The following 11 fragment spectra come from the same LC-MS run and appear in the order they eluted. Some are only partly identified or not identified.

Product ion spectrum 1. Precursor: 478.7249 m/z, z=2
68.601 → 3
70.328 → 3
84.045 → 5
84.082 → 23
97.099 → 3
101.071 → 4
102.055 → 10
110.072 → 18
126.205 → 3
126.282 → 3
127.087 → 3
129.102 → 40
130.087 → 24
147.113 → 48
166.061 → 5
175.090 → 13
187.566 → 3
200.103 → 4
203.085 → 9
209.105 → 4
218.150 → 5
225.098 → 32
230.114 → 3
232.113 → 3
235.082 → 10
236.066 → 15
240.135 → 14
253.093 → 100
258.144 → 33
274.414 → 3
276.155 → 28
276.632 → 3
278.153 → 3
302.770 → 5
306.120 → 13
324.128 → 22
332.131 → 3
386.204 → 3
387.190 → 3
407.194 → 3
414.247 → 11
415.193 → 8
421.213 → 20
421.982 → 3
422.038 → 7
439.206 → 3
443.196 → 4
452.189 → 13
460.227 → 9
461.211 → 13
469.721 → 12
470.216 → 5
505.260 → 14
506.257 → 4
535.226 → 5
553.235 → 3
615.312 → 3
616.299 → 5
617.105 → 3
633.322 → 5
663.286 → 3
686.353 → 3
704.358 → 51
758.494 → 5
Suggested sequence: DHAQTQEK [0.99]
Share of listed intensity explained: 77%
Interpreted peaks: y_1 = 147.113, y_2 = 276.155, y_4 = 505.260, y_5 = 633.322, y_6 = 704.358, y_7^2 = 421.213, b_2 = 253.093, b_3 = 324.128, b_4 = 452.189, b_5 = 553.235, y_1-H2O = 129.102, y_1-NH3 = 130.087, y_2-H2O = 258.144, y_3-H2O = 386.204, y_3-NH3 = 387.190, y_5-H2O = 615.312, y_5-NH3 = 616.299, y_6-H2O = 686.353, b_2-H2O = 235.082, b_3-H2O = 306.120, b_5-H2O = 535.226, b_6-H2O = 663.286, a_2 = 225.098, prec-H2O^2 = 469.721, prec-NH3^2 = 470.216, int(AQ) = 200.103, int(HA) = 209.105, int(QT) = 230.114, imm E-H2O = 84.045, imm K-NH3 = 84.082, imm Q = 101.071, imm E = 102.055, imm H = 110.072

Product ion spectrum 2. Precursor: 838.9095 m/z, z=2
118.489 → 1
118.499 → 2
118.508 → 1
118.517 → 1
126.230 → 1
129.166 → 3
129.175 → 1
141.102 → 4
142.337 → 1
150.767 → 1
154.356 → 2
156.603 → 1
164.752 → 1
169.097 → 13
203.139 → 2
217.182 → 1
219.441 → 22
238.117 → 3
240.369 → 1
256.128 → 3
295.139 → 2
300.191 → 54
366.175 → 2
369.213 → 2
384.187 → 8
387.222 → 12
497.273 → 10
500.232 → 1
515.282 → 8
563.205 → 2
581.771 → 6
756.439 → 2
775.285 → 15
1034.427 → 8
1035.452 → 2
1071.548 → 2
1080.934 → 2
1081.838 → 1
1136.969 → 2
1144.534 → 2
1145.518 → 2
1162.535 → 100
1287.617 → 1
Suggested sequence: unidentified

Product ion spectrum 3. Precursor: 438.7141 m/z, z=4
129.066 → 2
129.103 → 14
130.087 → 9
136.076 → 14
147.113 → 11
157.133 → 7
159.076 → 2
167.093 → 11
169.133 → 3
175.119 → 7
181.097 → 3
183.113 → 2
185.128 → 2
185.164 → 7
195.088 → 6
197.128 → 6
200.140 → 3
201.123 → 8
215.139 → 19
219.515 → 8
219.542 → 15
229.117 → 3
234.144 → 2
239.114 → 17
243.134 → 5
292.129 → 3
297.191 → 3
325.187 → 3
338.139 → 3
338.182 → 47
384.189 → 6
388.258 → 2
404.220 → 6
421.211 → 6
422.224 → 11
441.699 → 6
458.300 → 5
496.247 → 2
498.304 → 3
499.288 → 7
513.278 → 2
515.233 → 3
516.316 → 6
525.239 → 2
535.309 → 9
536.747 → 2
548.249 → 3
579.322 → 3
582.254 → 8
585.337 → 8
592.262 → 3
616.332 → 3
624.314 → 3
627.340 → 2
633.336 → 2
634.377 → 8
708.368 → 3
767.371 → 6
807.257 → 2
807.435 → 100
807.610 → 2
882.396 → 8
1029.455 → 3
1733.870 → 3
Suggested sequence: VTHTGQVFDK[Carbamidomethyl]EDYR [0.75]
Interpreted peaks: y_1 = 175.119, y_4 = 582.254, y_5 = 767.371, y_5^2 = 384.189, y_6 = 882.396, y_6^2 = 441.699, y_7 = 1029.455, y_7^2 = 515.233, b_2 = 201.123, b_3 = 338.182, b_5 = 496.247, b_6 = 624.314, b_2-H2O = 183.113, imm Y = 136.076

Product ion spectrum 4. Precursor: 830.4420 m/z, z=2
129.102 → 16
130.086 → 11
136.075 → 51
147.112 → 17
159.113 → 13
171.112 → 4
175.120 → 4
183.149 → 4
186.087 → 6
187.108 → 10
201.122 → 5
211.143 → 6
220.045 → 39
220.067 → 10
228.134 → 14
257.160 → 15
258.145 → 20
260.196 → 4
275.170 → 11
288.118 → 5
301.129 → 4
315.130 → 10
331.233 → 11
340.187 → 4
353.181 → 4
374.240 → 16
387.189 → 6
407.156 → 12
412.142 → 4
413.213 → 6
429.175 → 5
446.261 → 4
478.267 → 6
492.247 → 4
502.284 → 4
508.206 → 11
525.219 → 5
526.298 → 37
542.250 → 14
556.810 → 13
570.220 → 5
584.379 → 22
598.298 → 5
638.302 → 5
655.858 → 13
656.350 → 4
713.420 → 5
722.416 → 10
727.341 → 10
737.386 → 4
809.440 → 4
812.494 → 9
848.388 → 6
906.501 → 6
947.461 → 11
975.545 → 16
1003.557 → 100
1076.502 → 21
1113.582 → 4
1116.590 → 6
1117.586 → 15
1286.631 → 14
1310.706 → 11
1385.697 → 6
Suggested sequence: SVYPTHYVEPIVQK [0.99]
Share of listed intensity explained: 46%; Protein's organism: Drosophila melanogaster
Interpreted peaks: y_1 = 147.112, y_2 = 275.170, y_3 = 374.240, y_5 = 584.379, y_6 = 713.420, y_7 = 812.494, y_8 = 975.545, y_9^2 = 556.810, y_11 = 1310.706, y_11^2 = 655.858, y_12^2 = 737.386, b_2 = 187.108, b_7 = 848.388, b_8 = 947.461, b_9 = 1076.502, b_11 = 1286.631, b_12 = 1385.697, y_1-H2O = 129.102, y_1-NH3 = 130.086, y_2-H2O = 257.160, y_2-NH3 = 258.145, a_2 = 159.113, int(EPI) = 340.187, int(PTHYV) = 598.298, int(PTHYVE) = 727.341, imm Y = 136.075

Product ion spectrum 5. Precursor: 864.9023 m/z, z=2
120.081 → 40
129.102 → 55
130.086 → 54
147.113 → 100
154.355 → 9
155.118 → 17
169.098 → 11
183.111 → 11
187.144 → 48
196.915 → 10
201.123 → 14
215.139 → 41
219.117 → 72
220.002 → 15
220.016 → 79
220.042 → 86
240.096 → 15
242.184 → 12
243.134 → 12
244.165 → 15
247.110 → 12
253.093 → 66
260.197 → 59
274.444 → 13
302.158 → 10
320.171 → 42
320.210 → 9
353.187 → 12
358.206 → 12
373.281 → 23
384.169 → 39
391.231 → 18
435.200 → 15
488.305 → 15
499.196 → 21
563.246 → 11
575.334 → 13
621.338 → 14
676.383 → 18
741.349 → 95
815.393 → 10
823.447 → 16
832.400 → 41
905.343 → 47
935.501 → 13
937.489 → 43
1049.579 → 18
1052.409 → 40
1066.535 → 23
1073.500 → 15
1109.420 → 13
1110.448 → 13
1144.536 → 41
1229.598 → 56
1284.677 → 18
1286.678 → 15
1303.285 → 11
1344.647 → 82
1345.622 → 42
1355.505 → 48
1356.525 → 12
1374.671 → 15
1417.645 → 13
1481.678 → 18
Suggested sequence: M[Oxidation]VHDYENFTSDLLK with an M+1 precursor [0.99]
Share of listed intensity explained: 61%; Protein's organism: Drosophila melanogaster
Interpreted peaks: y_1 = 147.113, y_2 = 260.197, y_3 = 373.281, y_4 = 488.305, y_5 = 575.334, y_6 = 676.383, y_7 = 823.447, y_8 = 937.489, y_9 = 1066.535, y_10 = 1229.598, y_11 = 1344.647, y_12 = 1481.678, y_12^2 = 741.349, b_2 = 247.110, b_3 = 384.169, b_4 = 499.196, b_7 = 905.343, b_8 = 1052.409, b_11 = 1355.505, y_1-H2O = 129.102, y_1-NH3 = 130.086, y_2-H2O = 242.184, b_2-CH4SO = 183.111, b_3-CH4SO = 320.171, a_2 = 219.117, prec-CH4SO^2 = 832.400, int(HD) = 253.093, imm F = 120.081

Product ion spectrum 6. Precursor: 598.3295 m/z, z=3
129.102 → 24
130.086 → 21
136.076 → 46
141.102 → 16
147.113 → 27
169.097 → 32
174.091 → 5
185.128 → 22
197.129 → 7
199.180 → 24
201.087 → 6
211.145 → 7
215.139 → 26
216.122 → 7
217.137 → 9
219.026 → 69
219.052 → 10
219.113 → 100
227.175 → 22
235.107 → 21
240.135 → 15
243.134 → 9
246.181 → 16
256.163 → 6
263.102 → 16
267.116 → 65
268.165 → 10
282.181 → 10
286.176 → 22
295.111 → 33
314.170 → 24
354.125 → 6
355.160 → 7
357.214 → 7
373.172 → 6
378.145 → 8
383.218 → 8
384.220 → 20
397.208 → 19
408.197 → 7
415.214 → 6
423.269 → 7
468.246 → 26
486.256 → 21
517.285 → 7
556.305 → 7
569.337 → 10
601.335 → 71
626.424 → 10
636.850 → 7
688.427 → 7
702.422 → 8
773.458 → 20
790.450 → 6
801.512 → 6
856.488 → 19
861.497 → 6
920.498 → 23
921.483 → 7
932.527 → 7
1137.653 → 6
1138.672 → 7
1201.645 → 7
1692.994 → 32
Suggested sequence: YMILAPAIM[Oxidation]AAEK[Carbamidomethyl]VAK [0.60]; or YMILAPAIM[Oxidation]AAE[Carbamidomethyl]KVAK [0.10]
The fragments leave the site open.
Interpreted peaks, assuming the first: y_1 = 147.113, y_6 = 702.422, y_7 = 773.458, y_8 = 920.498, y_9^2 = 517.285, y_11 = 1201.645, y_11^2 = 601.335, y_12^2 = 636.850, b_2 = 295.111, b_3 = 408.197, y_1-H2O = 129.102, y_1-NH3 = 130.086, y_8-CH4SO = 856.488, y_11-CH4SO^2 = 569.337, a_2 = 267.116, int(APA) = 240.135, int(LAP) = 282.181, imm Y = 136.076

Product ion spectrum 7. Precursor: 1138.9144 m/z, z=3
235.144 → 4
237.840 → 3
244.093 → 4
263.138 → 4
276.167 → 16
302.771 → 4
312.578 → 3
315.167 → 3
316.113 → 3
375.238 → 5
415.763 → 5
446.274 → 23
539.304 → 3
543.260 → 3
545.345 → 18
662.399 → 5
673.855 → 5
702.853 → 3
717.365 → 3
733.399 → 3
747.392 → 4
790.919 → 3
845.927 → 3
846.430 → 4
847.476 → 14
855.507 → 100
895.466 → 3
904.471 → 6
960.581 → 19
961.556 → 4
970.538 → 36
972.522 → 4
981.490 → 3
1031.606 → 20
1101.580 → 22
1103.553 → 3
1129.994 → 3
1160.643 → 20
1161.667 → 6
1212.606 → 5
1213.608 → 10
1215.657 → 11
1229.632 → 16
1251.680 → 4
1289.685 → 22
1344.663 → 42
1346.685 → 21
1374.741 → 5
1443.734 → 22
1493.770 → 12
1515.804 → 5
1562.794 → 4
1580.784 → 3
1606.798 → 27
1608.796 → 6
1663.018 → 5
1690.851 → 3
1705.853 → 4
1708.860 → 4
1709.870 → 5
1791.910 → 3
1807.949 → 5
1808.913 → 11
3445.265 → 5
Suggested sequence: ALNLLHGQLAEEGFSQVYVDQMDPNVVAVTR with an M+1 precursor [0.99]
Share of listed intensity explained: 84%
Interpreted peaks: y_2 = 276.167, y_3 = 375.238, y_4 = 446.274, y_5 = 545.345, y_8 = 855.507, y_9 = 970.538, y_10 = 1101.580, y_11 = 1229.632, y_12 = 1344.663, y_13 = 1443.734, y_14 = 1606.798, y_15 = 1705.853, b_6 = 662.399, b_8 = 847.476, b_9 = 960.581, b_10 = 1031.606, b_11 = 1160.643, b_12 = 1289.685, b_13 = 1346.685, b_13^2 = 673.855, b_14 = 1493.770, b_14^2 = 747.392, b_15 = 1580.784, b_15^2 = 790.919, b_16 = 1708.860, b_17 = 1807.949, b_17^2 = 904.471, y_11-NH3 = 1212.606, b_15-H2O = 1562.794, b_16-H2O = 1690.851, b_16-H2O^2 = 845.927, b_16-NH3^2 = 846.430, b_17-H2O^2 = 895.466, b_22-H2O^2 = 1213.608, int(VY-CO) = 235.144, int(DQ) = 244.093, int(VY) = 263.138, int(SQV) = 315.167, int(EEG) = 316.113, b_16 M+1 = 1709.870

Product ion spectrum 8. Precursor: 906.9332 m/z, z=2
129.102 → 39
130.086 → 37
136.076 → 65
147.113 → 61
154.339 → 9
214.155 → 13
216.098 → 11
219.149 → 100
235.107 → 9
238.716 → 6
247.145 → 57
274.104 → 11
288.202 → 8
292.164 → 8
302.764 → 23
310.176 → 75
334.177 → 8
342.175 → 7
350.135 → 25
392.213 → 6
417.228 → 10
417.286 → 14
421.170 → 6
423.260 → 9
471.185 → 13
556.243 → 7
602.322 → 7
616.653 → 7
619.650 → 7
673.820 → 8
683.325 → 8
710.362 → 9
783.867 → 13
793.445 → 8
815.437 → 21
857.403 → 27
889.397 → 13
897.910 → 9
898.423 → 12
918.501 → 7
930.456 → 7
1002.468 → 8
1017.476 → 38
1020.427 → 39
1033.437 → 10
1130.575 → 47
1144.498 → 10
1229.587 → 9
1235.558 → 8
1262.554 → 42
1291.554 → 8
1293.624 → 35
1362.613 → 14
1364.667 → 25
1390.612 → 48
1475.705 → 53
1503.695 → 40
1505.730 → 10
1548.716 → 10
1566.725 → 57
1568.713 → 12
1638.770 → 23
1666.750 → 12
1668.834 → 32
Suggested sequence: VFSDAYLSDLEQLYK plus a sodium ion in place of a proton (+21.982 Da), site not determined [0.90]
Protein's organism: Drosophila melanogaster
Interpreted peaks: y_1 = 147.113, y_2 = 310.176, y_3 = 423.260, y_6 = 793.445, y_7 = 930.456, y_8 = 1017.476, y_9 = 1130.575, y_10 = 1293.624, y_11 = 1364.667, y_13 = 1566.725, y_13^2 = 783.867, y_14^2 = 857.403, b_2 = 247.145, b_3 = 334.177, b_9 = 1020.427, b_11 = 1262.554, b_12 = 1390.612, b_13 = 1503.695, b_14 = 1666.750, y_1-H2O = 129.102, y_1-NH3 = 130.086, y_2-H2O = 292.164, y_13-H2O = 1548.716, a_2 = 219.149, a_12 = 1362.613, a_13 = 1475.705, a_14 = 1638.770, prec-NH3^2 = 898.423, int(FS) = 235.107, int(SDA) = 274.104, int(FSD) = 350.135, int(FSDA) = 421.170, imm Y = 136.076

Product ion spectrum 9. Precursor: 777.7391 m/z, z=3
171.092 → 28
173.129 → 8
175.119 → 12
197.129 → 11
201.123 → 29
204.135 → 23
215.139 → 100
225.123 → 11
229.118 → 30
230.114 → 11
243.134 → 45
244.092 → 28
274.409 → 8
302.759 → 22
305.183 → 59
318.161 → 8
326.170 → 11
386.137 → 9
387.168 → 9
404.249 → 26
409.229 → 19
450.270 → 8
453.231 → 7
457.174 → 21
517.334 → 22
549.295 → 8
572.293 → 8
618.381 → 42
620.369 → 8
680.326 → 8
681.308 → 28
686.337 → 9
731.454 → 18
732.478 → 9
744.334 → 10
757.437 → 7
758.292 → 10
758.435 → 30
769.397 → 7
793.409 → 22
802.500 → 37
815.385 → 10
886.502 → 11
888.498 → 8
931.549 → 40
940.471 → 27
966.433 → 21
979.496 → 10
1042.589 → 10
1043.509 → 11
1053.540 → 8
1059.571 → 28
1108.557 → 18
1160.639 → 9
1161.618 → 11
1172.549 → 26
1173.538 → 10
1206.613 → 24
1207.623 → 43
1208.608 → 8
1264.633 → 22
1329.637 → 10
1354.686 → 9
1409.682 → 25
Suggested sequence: IQ[Deamidated]TVENELDQTQEALTLVTGK [0.95]
Share of listed intensity explained: 46%
Interpreted peaks: y_2 = 204.135, y_3 = 305.183, y_4 = 404.249, y_5 = 517.334, y_6 = 618.381, y_8 = 802.500, y_9 = 931.549, y_11 = 1160.639, b_2 = 243.134, b_5 = 572.293, b_6 = 686.337, b_7 = 815.385, y_10-NH3 = 1042.589, b_2-H2O = 225.123, b_3-H2O = 326.170, a_2 = 215.139, int(TV-CO) = 173.129, int(TV) = 201.123, int(VE) = 229.118, int(QT) = 230.114, int(EN) = 244.092

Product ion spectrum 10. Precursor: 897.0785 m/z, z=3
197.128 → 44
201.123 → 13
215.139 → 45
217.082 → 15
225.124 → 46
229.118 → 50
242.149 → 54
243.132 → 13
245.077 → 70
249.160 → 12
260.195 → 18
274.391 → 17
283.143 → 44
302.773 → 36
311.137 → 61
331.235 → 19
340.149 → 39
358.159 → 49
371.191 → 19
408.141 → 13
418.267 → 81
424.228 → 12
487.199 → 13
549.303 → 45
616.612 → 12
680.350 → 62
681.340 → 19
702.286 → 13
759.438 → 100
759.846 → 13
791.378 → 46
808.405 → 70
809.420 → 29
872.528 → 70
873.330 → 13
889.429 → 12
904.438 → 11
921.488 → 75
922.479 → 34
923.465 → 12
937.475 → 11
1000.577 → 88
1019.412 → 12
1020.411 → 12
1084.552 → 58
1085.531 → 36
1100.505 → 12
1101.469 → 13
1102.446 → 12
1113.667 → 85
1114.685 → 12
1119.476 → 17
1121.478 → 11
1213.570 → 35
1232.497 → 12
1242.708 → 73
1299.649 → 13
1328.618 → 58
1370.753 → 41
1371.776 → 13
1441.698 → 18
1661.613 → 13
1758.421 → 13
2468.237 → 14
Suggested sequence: EIDTNM[Oxidation]NGQVELDEYLQMMSAIK with an M+1 precursor [0.85]; or EIDTNM[Oxidation]N[Deamidated]GQVELDEYLQMMSAIK [0.10]
Either deamidation, or the instrument picked a heavier isotope.
Share of listed intensity explained: 40%; Protein's organism: Drosophila melanogaster
Interpreted peaks, assuming the first: y_2 = 260.195, y_3 = 331.235, y_4 = 418.267, y_5 = 549.303, y_6 = 680.350, y_7 = 808.405, y_8 = 921.488, y_9 = 1084.552, y_11 = 1328.618, y_12 = 1441.698, b_2 = 243.132, b_3 = 358.159, b_9 = 1019.412, y_4-NH3^2 = 201.123, y_7-NH3 = 791.378, b_2-H2O = 225.124, b_3-H2O = 340.149, b_6-H2O = 702.286, b_8-H2O = 873.330, b_10-NH3 = 1101.469, a_2 = 215.139, int(DEY) = 408.141, int(ELDE) = 487.199, b_9 M+1 = 1020.411

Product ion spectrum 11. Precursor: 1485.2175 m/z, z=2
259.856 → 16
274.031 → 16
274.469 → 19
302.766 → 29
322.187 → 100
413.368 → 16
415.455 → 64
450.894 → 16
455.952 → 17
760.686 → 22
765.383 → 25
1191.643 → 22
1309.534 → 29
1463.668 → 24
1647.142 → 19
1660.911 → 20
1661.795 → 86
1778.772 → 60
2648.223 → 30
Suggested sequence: TVGLC[Carbamidomethyl]GATPWEDLQIDIVVDTINDFR plus a sodium ion in place of a proton (+21.982 Da), site not determined [0.40]
Interpreted peaks: y_2 = 322.187, y_6 = 765.383, y_10 = 1191.643, y_14 = 1660.911, b_12 = 1309.534, b_16 = 1778.772, b_24 = 2648.223

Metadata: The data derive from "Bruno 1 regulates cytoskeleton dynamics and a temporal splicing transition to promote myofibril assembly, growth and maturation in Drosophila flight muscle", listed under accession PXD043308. The origin of the sample is Drosophila melanogaster. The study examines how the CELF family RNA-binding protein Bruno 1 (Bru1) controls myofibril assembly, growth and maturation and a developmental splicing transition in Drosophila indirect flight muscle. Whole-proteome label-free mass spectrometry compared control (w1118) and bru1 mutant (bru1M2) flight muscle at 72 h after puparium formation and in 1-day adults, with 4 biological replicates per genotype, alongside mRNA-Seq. Conditions of this sample: material: flight muscle. Digestion: trypsin. Instrument: Q Exactive HF; fragmentation: HCD.